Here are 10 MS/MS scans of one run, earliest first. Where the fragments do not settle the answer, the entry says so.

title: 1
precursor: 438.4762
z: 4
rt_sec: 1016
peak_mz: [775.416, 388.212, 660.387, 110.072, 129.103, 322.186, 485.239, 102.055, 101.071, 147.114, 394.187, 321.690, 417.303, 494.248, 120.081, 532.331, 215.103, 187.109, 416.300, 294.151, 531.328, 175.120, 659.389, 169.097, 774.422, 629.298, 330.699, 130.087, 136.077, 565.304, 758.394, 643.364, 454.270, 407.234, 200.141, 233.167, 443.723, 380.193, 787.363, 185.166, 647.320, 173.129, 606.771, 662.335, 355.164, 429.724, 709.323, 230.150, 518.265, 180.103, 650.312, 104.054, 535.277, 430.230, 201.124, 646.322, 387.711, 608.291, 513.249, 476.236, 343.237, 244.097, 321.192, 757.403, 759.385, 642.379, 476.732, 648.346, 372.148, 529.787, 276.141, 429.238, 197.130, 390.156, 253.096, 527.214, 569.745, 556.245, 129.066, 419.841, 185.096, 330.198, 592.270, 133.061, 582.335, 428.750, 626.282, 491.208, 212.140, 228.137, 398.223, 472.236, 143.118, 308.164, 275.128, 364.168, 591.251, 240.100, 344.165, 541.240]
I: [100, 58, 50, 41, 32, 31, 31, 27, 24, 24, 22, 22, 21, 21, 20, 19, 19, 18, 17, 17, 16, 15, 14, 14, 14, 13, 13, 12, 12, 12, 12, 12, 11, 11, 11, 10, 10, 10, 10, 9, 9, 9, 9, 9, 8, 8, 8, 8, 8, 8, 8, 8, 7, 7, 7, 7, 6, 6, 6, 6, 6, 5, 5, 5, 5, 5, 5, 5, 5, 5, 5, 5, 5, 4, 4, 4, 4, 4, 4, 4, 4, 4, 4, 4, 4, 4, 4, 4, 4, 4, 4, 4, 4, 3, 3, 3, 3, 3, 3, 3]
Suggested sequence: IFHDHHVTVEQLM[Oxidation]K isolated at M+1 (prob. 99%)
Calculated monoisotopic mass: 1748.8668 Da | Intensity explained: 33% | Order not shown by the fragments: I1-H3, V9-Q11
Matched peaks:
m/z 147.11: y1
m/z 294.15: y2
m/z 407.23: y3
m/z 398.22: b3
m/z 513.25: b4
m/z 650.31: b5
m/z 787.36: b6
m/z 394.19: b6²⁺
m/z 443.72: b7²⁺
m/z 494.25: b8²⁺
m/z 129.10: y1-H2O
m/z 130.09: y1-NH3
m/z 230.15: y2-CH4SO
m/z 276.14: y2-H2O
m/z 343.24: y3-CH4SO
m/z 518.27: y4-NH3
m/z 646.32: y5-H2O
m/z 647.32: y5-NH3
m/z 485.24: b8-H2O²⁺
m/z 233.17: a2
m/z 390.16: internal HDH
m/z 429.24: internal VTVE
m/z 527.21: internal HDHH
m/z 101.07: imm. Q
m/z 102.06: imm. E
m/z 104.05: imm. M
m/z 110.07: imm. H
m/z 120.08: imm. F

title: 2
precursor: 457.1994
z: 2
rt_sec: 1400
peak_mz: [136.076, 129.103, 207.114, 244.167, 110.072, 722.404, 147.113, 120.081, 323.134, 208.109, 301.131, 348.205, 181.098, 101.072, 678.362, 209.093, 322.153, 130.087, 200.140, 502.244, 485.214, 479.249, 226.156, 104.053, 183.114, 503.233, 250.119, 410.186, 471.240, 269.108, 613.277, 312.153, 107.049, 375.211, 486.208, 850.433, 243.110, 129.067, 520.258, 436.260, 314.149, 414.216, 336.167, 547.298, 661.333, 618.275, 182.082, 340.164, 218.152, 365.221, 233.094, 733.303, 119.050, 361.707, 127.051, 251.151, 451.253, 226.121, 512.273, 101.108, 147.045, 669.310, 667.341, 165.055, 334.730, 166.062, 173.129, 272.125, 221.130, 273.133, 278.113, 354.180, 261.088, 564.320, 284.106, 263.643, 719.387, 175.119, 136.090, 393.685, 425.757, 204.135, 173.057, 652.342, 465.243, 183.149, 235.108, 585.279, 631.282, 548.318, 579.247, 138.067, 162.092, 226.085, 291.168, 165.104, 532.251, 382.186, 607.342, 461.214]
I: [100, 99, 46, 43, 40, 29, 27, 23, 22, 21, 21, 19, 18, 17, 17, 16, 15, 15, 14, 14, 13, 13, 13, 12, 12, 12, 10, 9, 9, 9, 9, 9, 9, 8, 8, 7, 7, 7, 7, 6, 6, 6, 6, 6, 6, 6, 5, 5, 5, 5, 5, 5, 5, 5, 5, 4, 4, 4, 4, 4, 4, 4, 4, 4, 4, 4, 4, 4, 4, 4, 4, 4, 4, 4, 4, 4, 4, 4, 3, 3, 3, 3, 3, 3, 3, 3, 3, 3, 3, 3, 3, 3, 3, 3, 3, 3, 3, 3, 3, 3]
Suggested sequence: YHLGM[Oxidation]NY (prob. 55%)
Matched peaks:
m/z 182.08: y1
m/z 613.28: y5
m/z 301.13: b2
m/z 414.22: b3
m/z 471.24: b4
m/z 618.28: b5
m/z 278.11: y2-H2O
m/z 733.30: y6-NH3
m/z 273.13: a2
m/z 104.05: imm. M
m/z 110.07: imm. H
m/z 136.08: imm. Y

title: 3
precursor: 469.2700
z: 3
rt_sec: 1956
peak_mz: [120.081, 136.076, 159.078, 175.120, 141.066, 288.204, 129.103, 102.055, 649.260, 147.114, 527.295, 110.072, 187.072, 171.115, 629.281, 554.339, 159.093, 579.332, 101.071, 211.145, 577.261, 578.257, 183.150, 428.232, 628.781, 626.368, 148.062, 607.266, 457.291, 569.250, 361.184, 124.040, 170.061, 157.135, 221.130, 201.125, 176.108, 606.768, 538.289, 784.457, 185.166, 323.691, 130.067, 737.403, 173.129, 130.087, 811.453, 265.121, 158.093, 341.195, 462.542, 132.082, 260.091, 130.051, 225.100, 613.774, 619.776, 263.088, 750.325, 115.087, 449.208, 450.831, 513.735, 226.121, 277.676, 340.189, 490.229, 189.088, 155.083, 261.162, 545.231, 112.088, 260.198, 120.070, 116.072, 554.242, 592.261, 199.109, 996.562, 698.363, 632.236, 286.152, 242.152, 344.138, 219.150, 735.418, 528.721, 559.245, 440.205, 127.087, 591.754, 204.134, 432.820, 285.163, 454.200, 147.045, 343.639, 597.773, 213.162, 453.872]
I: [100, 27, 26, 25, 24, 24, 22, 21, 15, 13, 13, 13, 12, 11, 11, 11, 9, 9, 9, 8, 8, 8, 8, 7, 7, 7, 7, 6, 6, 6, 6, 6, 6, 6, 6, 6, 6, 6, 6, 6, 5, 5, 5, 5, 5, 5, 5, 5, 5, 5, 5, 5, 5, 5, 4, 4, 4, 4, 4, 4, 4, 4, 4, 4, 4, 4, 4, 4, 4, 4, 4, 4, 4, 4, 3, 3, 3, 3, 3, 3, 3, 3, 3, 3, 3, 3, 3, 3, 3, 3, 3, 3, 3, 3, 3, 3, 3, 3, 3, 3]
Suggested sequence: TPPIEIQVVSHGK isolated at M+1 (prob. 90%)
Calculated monoisotopic mass: 1403.7773 Da | Intensity explained: 19% | Order not shown by the fragments: T1-P2, P3-I4, I6-Q7
Matched peaks:
m/z 147.11: y1
m/z 204.13: y2
m/z 341.20: y3
m/z 428.23: y4
m/z 527.30: y5
m/z 626.37: y6
m/z 996.56: y9
m/z 199.11: b2
m/z 538.29: b5
m/z 129.10: y1-H2O
m/z 130.09: y1-NH3
m/z 737.40: y7-NH3
m/z 171.12: a2
m/z 101.07: imm. Q
m/z 102.06: imm. E
m/z 110.07: imm. H

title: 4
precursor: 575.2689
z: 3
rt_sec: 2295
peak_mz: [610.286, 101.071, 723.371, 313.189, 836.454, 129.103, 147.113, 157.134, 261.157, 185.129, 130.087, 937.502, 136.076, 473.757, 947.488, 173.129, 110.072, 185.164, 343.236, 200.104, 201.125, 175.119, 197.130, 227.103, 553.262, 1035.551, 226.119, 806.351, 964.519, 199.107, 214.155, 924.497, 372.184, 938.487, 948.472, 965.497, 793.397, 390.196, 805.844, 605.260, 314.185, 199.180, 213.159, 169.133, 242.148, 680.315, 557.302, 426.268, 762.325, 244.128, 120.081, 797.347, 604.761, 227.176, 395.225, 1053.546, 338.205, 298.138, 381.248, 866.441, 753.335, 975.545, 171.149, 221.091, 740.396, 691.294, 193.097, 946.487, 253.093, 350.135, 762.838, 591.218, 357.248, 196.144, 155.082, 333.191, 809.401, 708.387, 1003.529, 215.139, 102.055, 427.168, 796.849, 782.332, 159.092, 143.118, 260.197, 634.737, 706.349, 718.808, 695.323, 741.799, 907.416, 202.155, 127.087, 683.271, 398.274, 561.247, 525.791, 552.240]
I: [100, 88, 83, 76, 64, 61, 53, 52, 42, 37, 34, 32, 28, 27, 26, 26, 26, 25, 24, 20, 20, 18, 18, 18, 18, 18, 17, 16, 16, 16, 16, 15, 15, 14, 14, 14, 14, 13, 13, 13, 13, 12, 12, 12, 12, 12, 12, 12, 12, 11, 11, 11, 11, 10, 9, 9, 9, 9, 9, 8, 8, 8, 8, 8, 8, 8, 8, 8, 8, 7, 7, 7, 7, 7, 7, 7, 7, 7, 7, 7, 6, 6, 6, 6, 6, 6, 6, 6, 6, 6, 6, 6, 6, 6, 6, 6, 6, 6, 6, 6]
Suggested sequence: LSSLDSPDYLHDPVK plus a calcium ion in place of two protons (+37.947 Da), site not determined (prob. 90%)
Matched peaks:
m/z 147.11: y1
m/z 343.24: y3
m/z 708.39: y6
m/z 561.25: y9²⁺
m/z 604.76: y10²⁺
m/z 718.81: y12²⁺
m/z 762.33: y13²⁺
m/z 805.84: y14²⁺
m/z 201.13: b2
m/z 691.29: b12²⁺
m/z 129.10: y1-H2O
m/z 130.09: y1-NH3
m/z 552.24: y9-H2O²⁺
m/z 753.34: y13-H2O²⁺
m/z 796.85: y14-H2O²⁺
m/z 797.35: y14-NH3²⁺
m/z 173.13: a2
m/z 110.07: imm. H
m/z 136.08: imm. Y
m/z 605.26: y10²⁺ M+1
m/z 806.35: y14²⁺ M+1

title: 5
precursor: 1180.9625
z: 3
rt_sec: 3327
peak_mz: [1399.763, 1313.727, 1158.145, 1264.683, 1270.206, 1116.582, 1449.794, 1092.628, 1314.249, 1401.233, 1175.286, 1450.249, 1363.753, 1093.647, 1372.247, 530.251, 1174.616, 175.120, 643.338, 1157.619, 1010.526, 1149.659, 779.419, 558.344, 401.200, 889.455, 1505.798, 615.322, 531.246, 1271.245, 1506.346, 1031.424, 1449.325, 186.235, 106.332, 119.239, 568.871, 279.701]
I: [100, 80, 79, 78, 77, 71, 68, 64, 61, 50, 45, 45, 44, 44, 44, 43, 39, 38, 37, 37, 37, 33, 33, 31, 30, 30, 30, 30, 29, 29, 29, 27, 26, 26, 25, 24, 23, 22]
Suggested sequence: LSEAELVGDSPKPVVGAIGYGHVGDGNLHLNVAVR isolated at M+1 (prob. 90%)
Calculated monoisotopic mass: 3538.8532 Da | Intensity explained: 48% | Order not shown by the fragments: L1-A4, G8-D9, P11-K12, P13-I18, G19-Y20, G21-H22, G24-D25, G26-L30, N31-V34
Matched peaks:
m/z 175.12: y1
m/z 558.34: y5
m/z 1092.63: y10
m/z 1264.68: y12
m/z 1363.75: y13
m/z 779.42: y15²⁺
m/z 889.46: y17²⁺
m/z 1157.62: y23²⁺
m/z 1270.21: y25²⁺
m/z 1313.73: y26²⁺
m/z 1399.76: y28²⁺
m/z 1505.80: y30²⁺
m/z 401.20: b4
m/z 530.25: b5
m/z 643.34: b6
m/z 1174.62: parent-H2O³⁺

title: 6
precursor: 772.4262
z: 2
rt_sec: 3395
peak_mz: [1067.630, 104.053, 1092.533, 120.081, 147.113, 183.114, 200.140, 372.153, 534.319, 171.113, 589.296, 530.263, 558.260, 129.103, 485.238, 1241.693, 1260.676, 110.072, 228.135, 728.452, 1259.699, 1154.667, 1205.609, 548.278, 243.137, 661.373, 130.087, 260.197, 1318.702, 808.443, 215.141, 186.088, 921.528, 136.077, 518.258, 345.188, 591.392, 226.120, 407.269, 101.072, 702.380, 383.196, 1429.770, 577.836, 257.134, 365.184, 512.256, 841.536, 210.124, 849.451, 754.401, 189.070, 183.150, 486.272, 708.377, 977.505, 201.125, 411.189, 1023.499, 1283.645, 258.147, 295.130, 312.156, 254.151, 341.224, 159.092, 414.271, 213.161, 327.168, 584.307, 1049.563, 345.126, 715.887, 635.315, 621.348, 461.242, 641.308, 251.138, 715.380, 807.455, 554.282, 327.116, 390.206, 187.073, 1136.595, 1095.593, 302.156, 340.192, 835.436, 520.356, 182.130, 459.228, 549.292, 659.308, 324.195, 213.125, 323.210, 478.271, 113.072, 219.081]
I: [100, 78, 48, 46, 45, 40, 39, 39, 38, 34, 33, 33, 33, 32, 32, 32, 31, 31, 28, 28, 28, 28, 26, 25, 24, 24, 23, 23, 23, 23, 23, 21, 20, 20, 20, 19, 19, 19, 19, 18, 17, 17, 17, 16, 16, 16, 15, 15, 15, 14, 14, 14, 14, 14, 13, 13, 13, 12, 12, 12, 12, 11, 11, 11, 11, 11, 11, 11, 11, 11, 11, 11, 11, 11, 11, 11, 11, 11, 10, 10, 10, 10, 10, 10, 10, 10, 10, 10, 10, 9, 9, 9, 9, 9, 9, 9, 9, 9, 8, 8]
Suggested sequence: IGMSSPELHAIFLK isolated at M+1 (prob. 99%)
Calculated monoisotopic mass: 1541.8276 Da | Intensity explained: 39% | Order not shown by the fragments: P6-E7
Matched peaks:
m/z 147.11: y1
m/z 260.20: y2
m/z 407.27: y3
m/z 520.36: y4
m/z 591.39: y5
m/z 728.45: y6
m/z 841.54: y7
m/z 1067.63: y9
m/z 534.32: y9²⁺
m/z 1154.67: y10
m/z 577.84: y10²⁺
m/z 1241.69: y11
m/z 621.35: y11²⁺
m/z 1429.77: y13
m/z 715.38: y13²⁺
m/z 171.11: b2
m/z 302.16: b3
m/z 1023.50: b10
m/z 512.26: b10²⁺
m/z 1136.60: b11
m/z 1283.65: b12
m/z 129.10: y1-H2O
m/z 130.09: y1-NH3
m/z 340.19: internal PEL
m/z 661.37: internal PELHAI
m/z 104.05: imm. M
m/z 110.07: imm. H
m/z 120.08: imm. F
m/z 715.89: y13²⁺ M+1

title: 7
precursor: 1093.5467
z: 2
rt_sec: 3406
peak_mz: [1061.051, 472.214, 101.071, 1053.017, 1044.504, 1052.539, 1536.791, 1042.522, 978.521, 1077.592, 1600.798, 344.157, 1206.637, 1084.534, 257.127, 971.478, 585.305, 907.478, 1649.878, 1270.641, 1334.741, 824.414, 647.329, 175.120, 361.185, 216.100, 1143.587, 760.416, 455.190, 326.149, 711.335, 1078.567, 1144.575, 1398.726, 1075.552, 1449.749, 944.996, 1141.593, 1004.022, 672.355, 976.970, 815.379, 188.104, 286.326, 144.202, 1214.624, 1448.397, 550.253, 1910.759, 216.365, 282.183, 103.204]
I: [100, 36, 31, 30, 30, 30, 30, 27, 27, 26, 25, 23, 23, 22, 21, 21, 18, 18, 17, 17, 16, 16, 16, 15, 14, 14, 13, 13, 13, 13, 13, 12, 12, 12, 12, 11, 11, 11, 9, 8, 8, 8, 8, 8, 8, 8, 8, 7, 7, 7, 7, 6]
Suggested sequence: NTQQLSDKEVAFINQFM[Oxidation]R isolated at M+1 (prob. 99%)
Calculated monoisotopic mass: 2184.0634 Da | Intensity explained: 72% | Order not shown by the fragments: N1-T2, S6-D7, N14-M17
Matched peaks:
m/z 175.12: y1
m/z 711.34: y5
m/z 824.41: y6
m/z 971.48: y7
m/z 1042.52: y8
m/z 1141.59: y9
m/z 1270.64: y10
m/z 1398.73: y11
m/z 1600.80: y13
m/z 216.10: b2
m/z 344.16: b3
m/z 472.21: b4
m/z 585.31: b5
m/z 1044.50: b9
m/z 1143.59: b10
m/z 1214.62: b11
m/z 647.33: y5-CH4SO
m/z 760.42: y6-CH4SO
m/z 978.52: y8-CH4SO
m/z 1077.59: y9-CH4SO
m/z 1206.64: y10-CH4SO
m/z 1334.74: y11-CH4SO
m/z 1536.79: y13-CH4SO
m/z 1649.88: y14-CH4SO
m/z 976.97: y16-NH3²⁺
m/z 326.15: b3-H2O
m/z 455.19: b4-NH3
m/z 188.10: a2
m/z 1061.05: parent-CH4SO²⁺
m/z 1084.53: parent-NH3²⁺
m/z 101.07: imm. Q

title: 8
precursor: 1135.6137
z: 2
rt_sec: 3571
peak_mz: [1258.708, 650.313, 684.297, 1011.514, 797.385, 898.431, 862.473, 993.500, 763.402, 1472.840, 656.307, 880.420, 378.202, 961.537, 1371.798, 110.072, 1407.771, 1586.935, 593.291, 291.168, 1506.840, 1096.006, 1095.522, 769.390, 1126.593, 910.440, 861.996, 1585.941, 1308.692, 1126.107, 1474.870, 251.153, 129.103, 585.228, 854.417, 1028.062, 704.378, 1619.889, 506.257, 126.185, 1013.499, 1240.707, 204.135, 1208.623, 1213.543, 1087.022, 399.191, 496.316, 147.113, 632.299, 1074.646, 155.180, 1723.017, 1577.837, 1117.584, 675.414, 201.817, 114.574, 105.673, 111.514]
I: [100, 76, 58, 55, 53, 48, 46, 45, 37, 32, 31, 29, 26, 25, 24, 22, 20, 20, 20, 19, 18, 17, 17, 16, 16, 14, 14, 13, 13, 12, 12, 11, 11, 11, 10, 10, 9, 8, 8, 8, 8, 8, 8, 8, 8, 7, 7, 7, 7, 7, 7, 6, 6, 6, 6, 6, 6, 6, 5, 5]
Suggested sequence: VDSSSAHLTLPSIVVIGSQSSGK isolated at M+1 (prob. 99%)
Calculated monoisotopic mass: 2268.1961 Da | Intensity explained: 84% | Order not shown by the fragments: V1-D2, S3-A6, P11-I13
Matched peaks:
m/z 147.11: y1
m/z 204.14: y2
m/z 291.17: y3
m/z 378.20: y4
m/z 506.26: y5
m/z 593.29: y6
m/z 650.31: y7
m/z 763.40: y8
m/z 862.47: y9
m/z 961.54: y10
m/z 1258.71: y13
m/z 1371.80: y14
m/z 1472.84: y15
m/z 1585.94: y16
m/z 862.00: y17²⁺
m/z 1028.06: y21²⁺
m/z 684.30: b7
m/z 797.39: b8
m/z 898.43: b9
m/z 1011.51: b10
m/z 1308.69: b13
m/z 1407.77: b14
m/z 704.38: b14²⁺
m/z 1506.84: b15
m/z 1619.89: b16
m/z 129.10: y1-H2O
m/z 632.30: y7-H2O
m/z 1240.71: y13-H2O
m/z 880.42: b9-H2O
m/z 993.50: b10-H2O
m/z 656.31: a7
m/z 769.39: a8
m/z 1126.11: parent-H2O²⁺
m/z 1126.59: parent-NH3²⁺
m/z 251.15: internal HL
m/z 496.32: internal PSIVV
m/z 110.07: imm. H
m/z 1586.94: y16 M+1

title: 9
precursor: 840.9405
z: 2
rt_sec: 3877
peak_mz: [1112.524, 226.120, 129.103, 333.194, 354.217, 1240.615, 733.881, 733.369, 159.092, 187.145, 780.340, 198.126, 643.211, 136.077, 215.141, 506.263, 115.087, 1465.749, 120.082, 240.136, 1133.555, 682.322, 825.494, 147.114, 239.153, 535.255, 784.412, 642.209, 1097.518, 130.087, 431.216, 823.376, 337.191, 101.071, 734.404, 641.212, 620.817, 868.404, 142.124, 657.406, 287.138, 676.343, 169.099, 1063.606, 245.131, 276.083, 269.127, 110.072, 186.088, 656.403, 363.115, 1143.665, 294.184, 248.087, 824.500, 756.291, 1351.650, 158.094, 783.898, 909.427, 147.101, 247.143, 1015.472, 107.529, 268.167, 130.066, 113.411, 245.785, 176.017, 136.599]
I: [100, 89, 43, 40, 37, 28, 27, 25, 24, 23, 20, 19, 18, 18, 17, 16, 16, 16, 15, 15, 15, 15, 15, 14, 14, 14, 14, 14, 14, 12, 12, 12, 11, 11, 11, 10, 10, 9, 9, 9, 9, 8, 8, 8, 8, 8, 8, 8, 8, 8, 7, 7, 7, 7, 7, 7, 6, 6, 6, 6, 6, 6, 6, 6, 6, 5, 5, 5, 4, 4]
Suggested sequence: ITPQKPFWFSDWK isolated at M+1 (prob. 99%)
Calculated monoisotopic mass: 1678.8508 Da | Intensity explained: 47% | Order not shown by the fragments: P3-Q4, S10-D11
Matched peaks:
m/z 147.11: y1
m/z 333.19: y2
m/z 535.26: y4
m/z 682.32: y5
m/z 868.40: y6
m/z 1015.47: y7
m/z 1112.52: y8
m/z 1240.62: y9
m/z 620.82: y9²⁺
m/z 1465.75: y11
m/z 733.37: y11²⁺
m/z 783.90: y12²⁺
m/z 215.14: b2
m/z 129.10: y1-H2O
m/z 130.09: y1-NH3
m/z 1351.65: y10-NH3
m/z 294.18: b3-H2O
m/z 187.15: a2
m/z 354.22: internal PQK
m/z 780.34: internal PFWFSD
m/z 101.07: imm. Q
m/z 120.08: imm. F
m/z 159.09: imm. W

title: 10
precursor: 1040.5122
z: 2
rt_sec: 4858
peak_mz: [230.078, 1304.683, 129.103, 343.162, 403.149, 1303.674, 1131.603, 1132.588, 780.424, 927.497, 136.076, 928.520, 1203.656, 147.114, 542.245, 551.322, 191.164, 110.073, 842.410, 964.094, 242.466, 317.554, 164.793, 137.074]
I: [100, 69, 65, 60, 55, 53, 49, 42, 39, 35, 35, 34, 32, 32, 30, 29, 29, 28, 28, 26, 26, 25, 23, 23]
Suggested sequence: NDIYN[Deamidated]GVTAGFFTGAGLAYK (prob. 85%)
Calculated monoisotopic mass: 2078.9949 Da | Intensity explained: 53% | Order not shown by the fragments: N1-D2, Y4-V7, T8-F11, T13-A15, G16-Y19
Matched peaks:
m/z 147.11: y1
m/z 551.32: y5
m/z 780.42: y8
m/z 927.50: y9
m/z 1303.67: y13
m/z 230.08: b2
m/z 343.16: b3
m/z 129.10: y1-H2O
m/z 136.08: imm. Y
m/z 1304.68: y13 M+1

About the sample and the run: The origin of the sample is Saccharomyces cerevisiae. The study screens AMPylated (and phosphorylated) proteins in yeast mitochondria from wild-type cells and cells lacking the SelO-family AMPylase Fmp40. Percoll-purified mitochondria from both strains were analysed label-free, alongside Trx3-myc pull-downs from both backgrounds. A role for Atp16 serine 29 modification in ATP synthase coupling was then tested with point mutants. Sample conditions: material: mitochondria; genotype: fmp40 deletion; method: Orbitrap Exploris 480, DDA positive mode. Proteolytic enzyme: trypsin. Fragmentation method: HCD.